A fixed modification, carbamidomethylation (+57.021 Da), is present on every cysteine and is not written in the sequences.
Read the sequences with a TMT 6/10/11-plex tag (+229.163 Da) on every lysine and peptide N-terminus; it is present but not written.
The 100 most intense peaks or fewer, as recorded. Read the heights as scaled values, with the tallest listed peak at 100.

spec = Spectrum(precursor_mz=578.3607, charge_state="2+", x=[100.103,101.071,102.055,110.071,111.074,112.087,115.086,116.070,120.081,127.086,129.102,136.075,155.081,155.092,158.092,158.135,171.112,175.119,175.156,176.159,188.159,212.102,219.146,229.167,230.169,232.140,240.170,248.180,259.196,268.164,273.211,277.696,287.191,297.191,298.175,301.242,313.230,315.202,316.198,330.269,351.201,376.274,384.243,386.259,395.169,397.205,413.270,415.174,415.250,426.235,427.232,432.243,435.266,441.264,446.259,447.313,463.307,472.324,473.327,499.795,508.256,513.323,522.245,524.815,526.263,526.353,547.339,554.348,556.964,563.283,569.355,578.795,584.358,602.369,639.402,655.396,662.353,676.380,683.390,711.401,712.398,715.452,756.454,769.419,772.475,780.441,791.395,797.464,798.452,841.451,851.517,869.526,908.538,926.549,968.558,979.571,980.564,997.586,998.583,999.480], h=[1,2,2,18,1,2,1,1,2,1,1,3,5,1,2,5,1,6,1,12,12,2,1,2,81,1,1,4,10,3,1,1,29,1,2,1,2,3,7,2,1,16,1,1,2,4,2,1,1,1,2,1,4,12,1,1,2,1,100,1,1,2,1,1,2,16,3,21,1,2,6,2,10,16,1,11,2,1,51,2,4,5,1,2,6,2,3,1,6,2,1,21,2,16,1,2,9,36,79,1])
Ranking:
- GPGIEPK 99%
Modifications: only the fixed ones; Chemical formula: C47[13C]8H92N10[15N]2O14; Precursor mass error: +0.3 ppm; Cleavages seen: 6 of 6; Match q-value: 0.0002; Measured neutral mass: 1154.707 Da; Order taken from the database: none
Assigned peaks:
mz,ion
376.274,y1
473.327,y2
602.369,y3
715.452,y4
772.475,y5
869.526,y6
435.266,y6²⁺
287.191,b1
384.243,b2
441.264,b3
554.348,b4
683.390,b5
780.441,b6
584.358,y3-H2O
851.517,y6-H2O
259.196,a1
413.270,a3
526.353,a4
655.396,a5
569.355,p-H2O²⁺
127.086,internal-PG-CO
155.081,internal-PG
171.112,internal-GI
268.164,internal-PGI
397.205,internal-PGIE
102.055,imm E
230.169,tag ion

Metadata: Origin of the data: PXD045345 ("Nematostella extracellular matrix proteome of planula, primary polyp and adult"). Material from Nematostella vectensis was analysed. Recorded for this sample: material: decellularized mesoglea (extracellular matrix). Enzyme used for proteolysis: trypsin. Mass spectrometer: Q Exactive.